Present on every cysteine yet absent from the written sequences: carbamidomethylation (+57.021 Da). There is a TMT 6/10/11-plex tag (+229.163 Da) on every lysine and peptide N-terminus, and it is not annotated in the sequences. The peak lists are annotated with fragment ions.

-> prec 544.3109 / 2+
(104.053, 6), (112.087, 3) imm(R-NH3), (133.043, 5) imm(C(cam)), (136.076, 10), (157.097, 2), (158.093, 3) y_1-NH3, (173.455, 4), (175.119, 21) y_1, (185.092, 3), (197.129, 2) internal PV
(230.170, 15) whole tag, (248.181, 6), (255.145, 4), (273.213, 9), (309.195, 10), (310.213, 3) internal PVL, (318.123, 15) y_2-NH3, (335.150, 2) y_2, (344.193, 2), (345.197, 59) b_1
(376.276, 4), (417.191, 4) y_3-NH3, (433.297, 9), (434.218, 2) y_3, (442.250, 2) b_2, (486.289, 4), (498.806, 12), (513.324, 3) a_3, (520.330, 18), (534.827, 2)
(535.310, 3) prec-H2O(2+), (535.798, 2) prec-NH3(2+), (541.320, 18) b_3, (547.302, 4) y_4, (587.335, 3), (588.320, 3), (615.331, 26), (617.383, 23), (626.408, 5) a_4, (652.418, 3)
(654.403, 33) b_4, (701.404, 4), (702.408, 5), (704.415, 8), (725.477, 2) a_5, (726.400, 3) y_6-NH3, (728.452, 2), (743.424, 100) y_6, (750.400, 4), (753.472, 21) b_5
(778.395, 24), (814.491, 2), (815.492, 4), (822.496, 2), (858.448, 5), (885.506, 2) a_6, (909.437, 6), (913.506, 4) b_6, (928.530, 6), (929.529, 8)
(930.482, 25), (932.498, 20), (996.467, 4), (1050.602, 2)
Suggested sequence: DPVLVCR (0.99)
Modifications: only the fixed ones | Chemical formula: C44[13C]4H83N12[15N]O13S | Monoisotopic mass: 1086.6059 Da | Mass error: +1.3 ppm | Share of listed intensity explained: 53% | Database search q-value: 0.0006 | Source protein: Protein-glutamine gamma-glutamyltransferase 4 (TGM4, P49221) | Location: 208-214 | Species: Homo sapiens | Observed mass: 1086.607 Da

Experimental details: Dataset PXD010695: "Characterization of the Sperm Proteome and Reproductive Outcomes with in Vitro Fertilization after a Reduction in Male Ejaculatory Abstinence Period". The sample originates from Homo sapiens. The sample: material: sperm from semen; clinical group: normal. The peptides come from proteins digested with trypsin. The fragmentation method was HCD, and the measurements were made on Orbitrap Fusion.